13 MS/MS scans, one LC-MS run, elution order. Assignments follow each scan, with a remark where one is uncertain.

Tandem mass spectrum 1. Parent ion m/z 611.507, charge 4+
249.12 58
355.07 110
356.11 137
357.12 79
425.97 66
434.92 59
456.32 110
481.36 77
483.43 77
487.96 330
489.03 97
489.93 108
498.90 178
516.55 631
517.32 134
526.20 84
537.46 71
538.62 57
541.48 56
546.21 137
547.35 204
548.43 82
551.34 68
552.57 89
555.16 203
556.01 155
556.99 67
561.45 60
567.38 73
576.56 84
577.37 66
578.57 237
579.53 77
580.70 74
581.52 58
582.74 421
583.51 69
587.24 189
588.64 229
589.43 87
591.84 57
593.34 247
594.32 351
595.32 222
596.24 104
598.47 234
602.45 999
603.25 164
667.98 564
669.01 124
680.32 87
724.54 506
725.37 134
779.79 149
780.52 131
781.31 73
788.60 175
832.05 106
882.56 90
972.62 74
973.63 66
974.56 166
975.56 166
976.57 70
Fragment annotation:
b8 2+ 434.92
b9 2+ 498.90
y13 3+ 526.20
b10-H2O 2+ 546.21
b5 551.34
y14 3+ or b10 2+ 555.16
y10-H3PO4 2+ 561.45
p-H3PO4 4+ 587.24
y11 2+ 667.98
b6 680.32
y12 2+ 724.54
y13 2+ 788.60
y14 2+ 832.05
y15 2+ 882.56
Best candidate: GKDSYETSQLDDQSAETHS(ph)HK (fair, 65%); alternatively GKDSYETSQLDDQS(ph)AETHSHK (speculative, 25%)
These differ only in where the modification sits.
Precursor neutral mass: 2441.999 Da

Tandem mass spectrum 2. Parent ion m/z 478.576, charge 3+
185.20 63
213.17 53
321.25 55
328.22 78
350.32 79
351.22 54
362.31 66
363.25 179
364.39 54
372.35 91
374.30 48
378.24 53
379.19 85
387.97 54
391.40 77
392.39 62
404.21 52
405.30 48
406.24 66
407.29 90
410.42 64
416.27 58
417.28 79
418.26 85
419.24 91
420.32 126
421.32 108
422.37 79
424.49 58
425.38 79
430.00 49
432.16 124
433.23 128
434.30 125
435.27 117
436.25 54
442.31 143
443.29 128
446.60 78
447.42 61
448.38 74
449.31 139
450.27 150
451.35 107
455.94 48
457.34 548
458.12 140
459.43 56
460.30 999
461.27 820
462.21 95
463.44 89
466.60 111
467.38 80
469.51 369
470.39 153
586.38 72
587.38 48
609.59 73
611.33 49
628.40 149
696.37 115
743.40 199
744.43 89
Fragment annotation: no ion series assigned
Best candidate: no reliable match
Precursor neutral mass: 1432.706 Da

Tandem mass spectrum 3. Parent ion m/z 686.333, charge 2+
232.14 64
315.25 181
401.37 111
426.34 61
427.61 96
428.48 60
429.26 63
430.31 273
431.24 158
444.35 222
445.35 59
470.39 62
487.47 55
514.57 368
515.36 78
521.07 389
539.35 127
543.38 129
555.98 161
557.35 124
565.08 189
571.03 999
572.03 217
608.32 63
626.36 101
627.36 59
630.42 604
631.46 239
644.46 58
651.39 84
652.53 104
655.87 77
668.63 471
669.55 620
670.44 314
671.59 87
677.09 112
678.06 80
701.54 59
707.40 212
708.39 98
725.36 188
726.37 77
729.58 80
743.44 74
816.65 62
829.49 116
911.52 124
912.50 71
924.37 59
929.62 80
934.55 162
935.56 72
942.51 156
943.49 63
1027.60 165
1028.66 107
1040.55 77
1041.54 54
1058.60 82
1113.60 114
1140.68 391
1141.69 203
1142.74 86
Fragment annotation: no ion series assigned
Best candidate: unidentified
Precursor neutral mass: 1370.651 Da

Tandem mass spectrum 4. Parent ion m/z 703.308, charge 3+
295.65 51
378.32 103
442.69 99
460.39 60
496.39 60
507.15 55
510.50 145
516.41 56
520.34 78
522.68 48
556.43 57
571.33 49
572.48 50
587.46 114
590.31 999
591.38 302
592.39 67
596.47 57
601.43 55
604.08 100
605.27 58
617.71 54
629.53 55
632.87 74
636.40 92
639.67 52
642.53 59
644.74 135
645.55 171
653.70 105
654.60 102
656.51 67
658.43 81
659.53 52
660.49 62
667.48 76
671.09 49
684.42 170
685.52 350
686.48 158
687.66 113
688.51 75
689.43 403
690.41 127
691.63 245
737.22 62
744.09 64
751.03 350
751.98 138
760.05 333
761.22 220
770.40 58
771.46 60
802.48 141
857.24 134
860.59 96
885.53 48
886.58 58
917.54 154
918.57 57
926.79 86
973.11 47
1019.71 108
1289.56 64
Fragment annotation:
y3 378.32
b8 2+ 516.41
b9-H2O 2+ 587.46
y5 590.31
y5 M+1 591.38
b9 2+ 596.47
y10 2+ 604.08
b10-H2O 2+ 644.74
b10 2+ 653.70
y6 689.43
y6 M+1 690.41
b12-H2O 2+ 751.03
b12 2+ 760.05
b6-NH3 770.40
y7 802.48
b14-H2O 2+ 857.24
b7-NH3 885.53
y8 917.54
y8 M+1 918.57
y15 2+ 926.79
b10-NH3 1289.56
Best candidate: QQC(cam)KD(me)IDEC(cam)DIVPDAC(cam)K (tentative, 40%); alternatively QQC(cam)KDID(me)EC(cam)DIVPDAC(cam)K (speculative, 25%); alternatively QQC(cam)K(me)DIDEC(cam)DIVPDAC(cam)K (speculative, 15%); alternatively QQC(cam)KDIDE(me)C(cam)DIVPDAC(cam)K (speculative, 10%)
These differ only in where the modification sits.
Precursor neutral mass: 2106.902 Da

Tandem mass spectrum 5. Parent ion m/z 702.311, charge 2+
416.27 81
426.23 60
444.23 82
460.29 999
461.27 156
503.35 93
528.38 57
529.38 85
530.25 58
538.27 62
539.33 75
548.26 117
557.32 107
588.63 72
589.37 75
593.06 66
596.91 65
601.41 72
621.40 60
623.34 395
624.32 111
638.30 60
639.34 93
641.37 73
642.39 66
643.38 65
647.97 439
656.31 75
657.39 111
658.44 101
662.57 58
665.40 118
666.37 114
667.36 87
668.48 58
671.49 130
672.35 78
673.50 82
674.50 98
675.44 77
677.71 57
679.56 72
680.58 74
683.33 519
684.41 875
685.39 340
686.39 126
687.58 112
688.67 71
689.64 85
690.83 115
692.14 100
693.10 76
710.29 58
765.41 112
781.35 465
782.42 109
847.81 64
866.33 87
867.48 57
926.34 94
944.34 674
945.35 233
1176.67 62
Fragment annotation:
y4 460.29
y4 M+1 461.27
b4 538.27
b5-H2O 621.40
y5 623.34
y5 M+1 624.32
b5 639.34
b6 710.29
y7 765.41
b7 781.35
b7 M+1 782.42
y8 866.33
y8 M+1 867.48
b8-H2O 926.34
b8 944.34
b8 M+1 945.35
Best candidate: (fo)-TFTC(cam)TAAYPESK (tentative, 40%)
Precursor neutral mass: 1402.607 Da

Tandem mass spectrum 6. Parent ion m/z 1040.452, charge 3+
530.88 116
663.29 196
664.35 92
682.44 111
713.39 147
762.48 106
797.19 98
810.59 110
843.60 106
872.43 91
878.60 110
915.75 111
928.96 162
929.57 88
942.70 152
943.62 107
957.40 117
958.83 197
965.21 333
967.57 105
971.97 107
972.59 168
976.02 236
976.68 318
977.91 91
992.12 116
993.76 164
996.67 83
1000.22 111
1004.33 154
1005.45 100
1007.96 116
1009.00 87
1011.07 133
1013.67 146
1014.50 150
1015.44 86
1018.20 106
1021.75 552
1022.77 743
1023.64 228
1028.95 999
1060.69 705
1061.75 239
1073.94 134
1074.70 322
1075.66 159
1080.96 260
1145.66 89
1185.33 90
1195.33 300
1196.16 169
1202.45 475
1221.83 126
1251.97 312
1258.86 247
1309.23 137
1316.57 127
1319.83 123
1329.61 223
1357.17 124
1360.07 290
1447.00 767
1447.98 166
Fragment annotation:
y9 2+ 530.88
y5 663.29
y5 M+1 664.35
b6-H2O 713.39
y6 762.48
y20 3+ 797.19
y15 2+ 878.60
y16 2+ 928.96
b8-NH3 957.40
y24 3+ 965.21
y17 2+ 993.76
y9 1060.69
y9 M+1 1061.75
y18 2+ 1073.94
y20 2+ 1195.33
y21 2+ 1251.97
b22 2+ 1309.23
y22 2+ 1316.57
y24 2+ 1447.00
Best candidate: QVC(cam)TD(me)INEC(cam)ETGQHNC(cam)VPNSVC(cam)INTR (tentative, 45%); alternatively QVC(cam)TDINE(me)C(cam)ETGQHNC(cam)VPNSVC(cam)INTR (speculative, 25%); alternatively QVC(cam)TDINEC(cam)E(me)TGQHNC(cam)VPNSVC(cam)INTR (speculative, 15%)
These differ only in where the modification sits.
Precursor neutral mass: 3118.334 Da

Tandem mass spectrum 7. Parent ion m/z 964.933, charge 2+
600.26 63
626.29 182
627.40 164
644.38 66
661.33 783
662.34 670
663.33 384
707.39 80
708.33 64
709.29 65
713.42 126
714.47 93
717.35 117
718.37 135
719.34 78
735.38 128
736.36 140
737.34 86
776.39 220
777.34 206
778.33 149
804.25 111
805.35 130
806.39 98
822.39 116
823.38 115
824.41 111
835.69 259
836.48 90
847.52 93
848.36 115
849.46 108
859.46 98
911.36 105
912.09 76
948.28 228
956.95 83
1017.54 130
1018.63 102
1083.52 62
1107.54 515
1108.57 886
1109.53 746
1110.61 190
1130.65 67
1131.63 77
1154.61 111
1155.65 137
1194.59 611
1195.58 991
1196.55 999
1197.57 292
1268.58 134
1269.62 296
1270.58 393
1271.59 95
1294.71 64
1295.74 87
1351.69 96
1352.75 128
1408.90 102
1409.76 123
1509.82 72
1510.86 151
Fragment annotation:
y5-NH3 644.38
y5 661.33
a7 707.39
b7-H2O 717.35
b7 735.38
y6 776.39
b8 822.39
y7 847.52
y9 1107.54
y10 1194.59
b12 1268.58
Best candidate: FLC(cam)TGGVSPYADPNTC(cam)R(me) (speculative, 35%)
Precursor neutral mass: 1927.851 Da

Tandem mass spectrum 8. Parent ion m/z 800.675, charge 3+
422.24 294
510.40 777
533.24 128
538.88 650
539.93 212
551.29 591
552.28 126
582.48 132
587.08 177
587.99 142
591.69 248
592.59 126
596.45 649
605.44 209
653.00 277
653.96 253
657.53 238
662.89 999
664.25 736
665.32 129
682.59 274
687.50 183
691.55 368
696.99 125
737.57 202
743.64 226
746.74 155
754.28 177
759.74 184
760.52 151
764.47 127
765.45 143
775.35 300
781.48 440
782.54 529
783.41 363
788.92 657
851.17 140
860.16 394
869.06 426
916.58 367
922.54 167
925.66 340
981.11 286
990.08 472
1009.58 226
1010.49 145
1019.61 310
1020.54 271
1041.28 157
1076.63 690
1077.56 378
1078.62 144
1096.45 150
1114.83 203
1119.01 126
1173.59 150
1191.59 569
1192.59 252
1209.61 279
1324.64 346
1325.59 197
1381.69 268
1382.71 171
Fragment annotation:
y3 422.24
y8 2+ 510.40
y4-H2O 533.24
y9 2+ 538.88
y4 551.29
y4 M+1 552.28
y10 2+ 596.45
b11 2+ 605.44
y11 2+ 653.00
b12 2+ 662.89
y5 664.25
y5 M+1 665.32
b13-H2O 2+ 682.59
y12-H2O 2+ 687.50
b13 2+ 691.55
y19 3+ 743.64
b16 2+ 869.06
b17-H2O 2+ 916.58
y7 922.54
b17 2+ 925.66
b18-H2O 2+ 981.11
b18 2+ 990.08
b9 1009.58
b9 M+1 1010.49
y8 1019.61
y18 2+ 1041.28
y9 1076.63
y9 M+1 1077.56
b10 1096.45
y19 2+ 1114.83
y10 1191.59
y10 M+1 1192.59
b11 1209.61
b12 1324.64
b12 M+1 1325.59
b13 1381.69
b13 M+1 1382.71
Best candidate: ATFGC(cam)HDGYSLDGPEEIEC(pam)TK (fair, 75%)
Precursor neutral mass: 2399.003 Da

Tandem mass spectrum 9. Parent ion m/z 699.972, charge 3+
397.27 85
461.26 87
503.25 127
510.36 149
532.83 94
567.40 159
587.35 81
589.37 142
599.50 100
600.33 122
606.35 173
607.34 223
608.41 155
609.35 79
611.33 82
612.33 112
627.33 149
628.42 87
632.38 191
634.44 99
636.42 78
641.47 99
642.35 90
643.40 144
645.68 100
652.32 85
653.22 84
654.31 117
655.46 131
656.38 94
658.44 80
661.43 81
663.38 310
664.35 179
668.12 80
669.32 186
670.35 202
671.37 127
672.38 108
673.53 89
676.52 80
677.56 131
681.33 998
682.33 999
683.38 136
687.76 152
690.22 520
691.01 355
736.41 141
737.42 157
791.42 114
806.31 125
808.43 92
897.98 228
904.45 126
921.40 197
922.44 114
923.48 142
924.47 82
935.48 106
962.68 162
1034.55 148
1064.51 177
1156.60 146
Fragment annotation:
b8 2+ 461.26
y4 503.25
y8 2+ 532.83
y9 2+ 589.37
y6 806.31
b7 808.43
b15 2+ 897.98
b8 921.40
b8 M+1 922.44
y7 935.48
b16 2+ 962.68
b9 1034.55
y8 1064.51
Best candidate: YSEEANNLIEEC(cam)E(me)QAER (speculative, 30%); alternatively YSEEANNLIEE(me)C(cam)EQAER (speculative, 10%)
These differ only in where the modification sits.
Precursor neutral mass: 2096.894 Da

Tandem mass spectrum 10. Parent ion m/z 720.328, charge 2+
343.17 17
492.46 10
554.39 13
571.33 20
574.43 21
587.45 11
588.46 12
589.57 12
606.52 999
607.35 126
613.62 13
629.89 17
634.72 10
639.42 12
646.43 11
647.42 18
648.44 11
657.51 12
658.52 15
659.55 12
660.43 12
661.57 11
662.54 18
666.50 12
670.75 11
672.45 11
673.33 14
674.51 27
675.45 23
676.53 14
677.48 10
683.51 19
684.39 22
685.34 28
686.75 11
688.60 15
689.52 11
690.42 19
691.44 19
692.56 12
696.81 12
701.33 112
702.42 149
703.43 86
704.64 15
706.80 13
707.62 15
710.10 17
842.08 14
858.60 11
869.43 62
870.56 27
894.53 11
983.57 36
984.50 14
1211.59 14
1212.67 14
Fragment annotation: no ion series assigned
Best candidate: none found
Precursor neutral mass: 1438.641 Da

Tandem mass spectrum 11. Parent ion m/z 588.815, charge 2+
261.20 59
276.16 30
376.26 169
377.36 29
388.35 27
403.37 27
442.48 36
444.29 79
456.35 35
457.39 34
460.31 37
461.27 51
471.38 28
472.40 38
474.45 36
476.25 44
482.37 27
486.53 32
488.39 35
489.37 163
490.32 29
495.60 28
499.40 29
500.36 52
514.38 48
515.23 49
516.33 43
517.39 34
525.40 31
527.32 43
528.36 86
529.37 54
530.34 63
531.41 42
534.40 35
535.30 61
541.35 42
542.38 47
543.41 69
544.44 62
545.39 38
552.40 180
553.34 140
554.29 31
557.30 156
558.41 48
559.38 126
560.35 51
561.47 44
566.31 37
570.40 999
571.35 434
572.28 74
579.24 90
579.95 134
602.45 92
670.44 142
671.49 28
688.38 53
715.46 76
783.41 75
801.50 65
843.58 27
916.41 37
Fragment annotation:
y2 261.20
y3 376.26
y3 M+1 377.36
b4-H2O 444.29
y4 489.37
y4 M+1 490.32
b5-H2O 557.30
b5-H2O M+1 558.41
p-H2O 2+ 579.95
y5 602.45
b6-H2O 670.44
b6-H2O M+1 671.49
b6 688.38
y6 715.46
b7-H2O 783.41
b7 801.50
y7 843.58
Best candidate: EGFQLLLN(deam)NK (good, 90%); alternatively EGFQLLLNN(deam)K (speculative, 5%)
These differ only in where the modification sits.
Modifications: deamidation on N8
Intensity explained: 28%
Precursor neutral mass: 1175.615 Da
Order not fixed by the main ion series: E1-F3, N9-K10

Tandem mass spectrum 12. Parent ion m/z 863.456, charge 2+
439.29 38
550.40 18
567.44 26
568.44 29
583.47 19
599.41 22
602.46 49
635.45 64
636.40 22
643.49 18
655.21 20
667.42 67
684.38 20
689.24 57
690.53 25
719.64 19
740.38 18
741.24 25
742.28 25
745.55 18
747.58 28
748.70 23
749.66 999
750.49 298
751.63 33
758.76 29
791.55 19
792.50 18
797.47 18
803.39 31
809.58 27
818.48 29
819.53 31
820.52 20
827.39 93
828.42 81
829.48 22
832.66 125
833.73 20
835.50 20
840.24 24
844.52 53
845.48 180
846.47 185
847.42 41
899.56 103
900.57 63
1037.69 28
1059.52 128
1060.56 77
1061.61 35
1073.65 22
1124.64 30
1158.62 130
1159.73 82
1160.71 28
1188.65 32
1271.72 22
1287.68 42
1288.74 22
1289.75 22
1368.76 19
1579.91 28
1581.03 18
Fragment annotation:
b4 439.29
b5 568.44
y5 602.46
b6 667.42
y13 2+ 749.66
b7 827.39
y8 899.56
y8 M+1 900.57
b9 1037.69
y9 1059.52
y9 M+1 1060.56
b10 1124.64
y10 1158.62
y10 M+1 1159.73
y11 1287.68
y11 M+1 1288.74
b14 1579.91
b14 M+1 1581.03
Best candidate: DIPIEVC(cam)PISN(deam)QVLK (fair, 65%); alternatively DIPIEVC(cam)PISNQ(deam)VLK (speculative, 30%)
These differ only in where the modification sits.
Precursor neutral mass: 1724.897 Da

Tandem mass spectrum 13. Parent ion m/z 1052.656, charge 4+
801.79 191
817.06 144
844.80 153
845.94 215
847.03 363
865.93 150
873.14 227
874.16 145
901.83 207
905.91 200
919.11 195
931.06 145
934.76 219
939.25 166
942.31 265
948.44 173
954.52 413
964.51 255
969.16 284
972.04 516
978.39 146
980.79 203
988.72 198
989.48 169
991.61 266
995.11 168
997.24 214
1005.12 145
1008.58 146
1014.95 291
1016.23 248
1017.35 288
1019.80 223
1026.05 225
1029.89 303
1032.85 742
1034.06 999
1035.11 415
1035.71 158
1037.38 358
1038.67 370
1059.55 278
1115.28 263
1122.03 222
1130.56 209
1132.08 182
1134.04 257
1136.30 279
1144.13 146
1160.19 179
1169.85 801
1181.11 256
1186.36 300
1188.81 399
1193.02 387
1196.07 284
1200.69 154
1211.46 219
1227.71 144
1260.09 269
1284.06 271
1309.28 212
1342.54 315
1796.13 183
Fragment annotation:
y7 942.31
b18 2+ 991.61
y16 2+ 1034.06
y19 2+ 1186.36
b21 2+ 1193.02
Best candidate: QYVDGDQC(cam)ESNPC(cam)LNGGSC(cam)KDDINSYEC(cam)WC(cam)PFGFE (speculative, 30%)
Precursor neutral mass: 4206.595 Da

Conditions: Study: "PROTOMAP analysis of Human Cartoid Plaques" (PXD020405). The sample was prepared from Homo sapiens. Sample details: material: carotid atherosclerotic plaque tissue; clinical group: carotid atherosclerosis; method: SDS-PAGE in-gel tryptic digest, label-free LC-MS/MS; fraction: gel band 9. enzyme=trypsin. Fragmented by CID. MS2 resolution: low (0.5 m/z tolerance).